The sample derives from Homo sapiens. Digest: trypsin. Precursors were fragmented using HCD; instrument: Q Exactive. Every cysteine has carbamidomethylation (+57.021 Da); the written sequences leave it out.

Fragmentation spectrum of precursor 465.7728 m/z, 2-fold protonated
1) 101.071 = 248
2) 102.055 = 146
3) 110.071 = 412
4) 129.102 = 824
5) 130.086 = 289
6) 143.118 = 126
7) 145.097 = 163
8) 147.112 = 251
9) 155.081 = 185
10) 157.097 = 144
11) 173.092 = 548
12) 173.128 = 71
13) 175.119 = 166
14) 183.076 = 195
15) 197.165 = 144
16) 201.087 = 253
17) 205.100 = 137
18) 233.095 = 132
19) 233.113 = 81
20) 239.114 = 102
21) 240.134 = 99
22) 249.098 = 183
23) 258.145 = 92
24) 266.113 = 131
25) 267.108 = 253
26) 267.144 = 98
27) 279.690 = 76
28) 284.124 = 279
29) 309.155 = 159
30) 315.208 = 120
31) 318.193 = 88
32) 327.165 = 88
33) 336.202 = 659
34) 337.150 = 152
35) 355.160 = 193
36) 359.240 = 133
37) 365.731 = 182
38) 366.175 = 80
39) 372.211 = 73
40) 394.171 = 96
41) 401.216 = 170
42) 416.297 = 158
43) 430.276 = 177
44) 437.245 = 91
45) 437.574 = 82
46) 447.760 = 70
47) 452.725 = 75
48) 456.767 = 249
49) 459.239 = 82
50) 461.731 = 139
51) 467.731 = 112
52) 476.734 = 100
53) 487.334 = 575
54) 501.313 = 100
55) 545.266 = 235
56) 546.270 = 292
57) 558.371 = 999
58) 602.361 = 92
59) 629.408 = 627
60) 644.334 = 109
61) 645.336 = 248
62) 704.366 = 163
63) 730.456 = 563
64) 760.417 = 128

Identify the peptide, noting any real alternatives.
EATAAALRK
ID confidence: firm, 99%

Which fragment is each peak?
[(102.055, "a1"), (129.102, "y1-H2O"), (130.086, "y1-NH3"), (147.112, "y1"), (173.092, "a2"), (183.076, "b2-H2O"), (201.087, "b2"), (279.690, "y5^2+"), (284.124, "b3-H2O"), (315.208, "y6^2+"), (355.160, "b4-H2O"), (365.731, "y7^2+"), (416.297, "y3"), (456.767, "prec-H2O^2+"), (487.334, "y4"), (558.371, "y5"), (629.408, "y6"), (730.456, "y7")]

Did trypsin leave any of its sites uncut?
Cleavage did not occur after R8; the total is 1.

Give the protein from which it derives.
Myosin-4 (MYH4, Q9Y623), residues 1190 to 1198 (other genes whose proteins hold it: 2).

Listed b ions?
b2.